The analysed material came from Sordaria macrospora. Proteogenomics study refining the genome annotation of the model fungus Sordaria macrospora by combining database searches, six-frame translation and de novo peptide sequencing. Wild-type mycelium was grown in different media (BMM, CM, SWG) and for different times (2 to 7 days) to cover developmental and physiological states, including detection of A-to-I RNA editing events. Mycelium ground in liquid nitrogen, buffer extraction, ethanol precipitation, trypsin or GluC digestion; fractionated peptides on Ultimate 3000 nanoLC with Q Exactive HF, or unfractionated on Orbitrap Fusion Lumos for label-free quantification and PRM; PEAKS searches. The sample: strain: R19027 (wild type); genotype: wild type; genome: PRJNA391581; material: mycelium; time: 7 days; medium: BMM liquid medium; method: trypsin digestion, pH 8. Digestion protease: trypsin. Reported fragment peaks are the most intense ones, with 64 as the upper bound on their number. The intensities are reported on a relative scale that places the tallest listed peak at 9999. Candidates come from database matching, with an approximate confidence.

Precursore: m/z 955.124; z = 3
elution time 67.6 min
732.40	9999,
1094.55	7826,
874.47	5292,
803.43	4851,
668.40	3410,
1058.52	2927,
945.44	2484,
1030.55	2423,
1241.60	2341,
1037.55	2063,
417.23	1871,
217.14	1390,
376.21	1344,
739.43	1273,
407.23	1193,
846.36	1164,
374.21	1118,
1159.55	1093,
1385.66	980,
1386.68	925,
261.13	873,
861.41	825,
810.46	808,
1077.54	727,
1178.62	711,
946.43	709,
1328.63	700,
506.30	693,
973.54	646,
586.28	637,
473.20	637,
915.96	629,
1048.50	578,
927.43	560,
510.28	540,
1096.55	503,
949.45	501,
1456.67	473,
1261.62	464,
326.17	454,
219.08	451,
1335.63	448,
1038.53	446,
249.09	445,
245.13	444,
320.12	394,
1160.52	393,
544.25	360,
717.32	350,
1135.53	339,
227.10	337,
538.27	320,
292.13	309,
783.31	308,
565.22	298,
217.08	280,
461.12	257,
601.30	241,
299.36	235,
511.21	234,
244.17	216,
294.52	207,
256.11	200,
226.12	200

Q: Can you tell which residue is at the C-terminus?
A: Lysine, symbol K.

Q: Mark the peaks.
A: {"407.23": "y3", "506.30": "y4", "732.40": "y6", "803.43": "y7", "874.47": "y8", "1037.55": "y9", "1094.55": "y10", "1241.60": "y11", "1328.63": "y12", "1385.66": "y13", "245.13": "b2", "717.32": "b6", "846.36": "b7", "945.44": "b8", "1058.52": "b9", "1159.55": "b10", "668.40": "y6-CH4SO", "973.54": "y9-CH4SO", "1030.55": "y10-CH4SO", "1077.54": "y10-NH3", "927.43": "b8-H2O", "217.14": "a2", "949.45": "p-NH3+++", "219.08": "internal M[Oxidation]A", "227.10": "internal PE", "249.09": "internal TM[Oxidation]", "261.13": "internal M[Oxidation]L", "292.13": "internal GSF", "320.12": "internal TM[Oxidation]A", "326.17": "internal PEV", "473.20": "internal PEVM[Oxidation]"}

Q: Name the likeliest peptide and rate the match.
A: MLDNKDEVLTTM[Oxidation]AGSFGYAAPEVM[Oxidation]LK 0.99

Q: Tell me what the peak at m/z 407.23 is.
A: Ion: y3. m/z: 407.23. Corresponds to the last 3 residues (MLK), charge 1+.

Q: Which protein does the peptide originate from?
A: calcium/calmodulin-dependent protein kinase (SMACR_04619, A0A8S9A796), residues 169 to 194.

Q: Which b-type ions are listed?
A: b2, b6, b7, b8, b9 and b10.

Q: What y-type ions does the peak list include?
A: y3, y4, y6, y7, y8, y9, y10, y11, y12 and y13.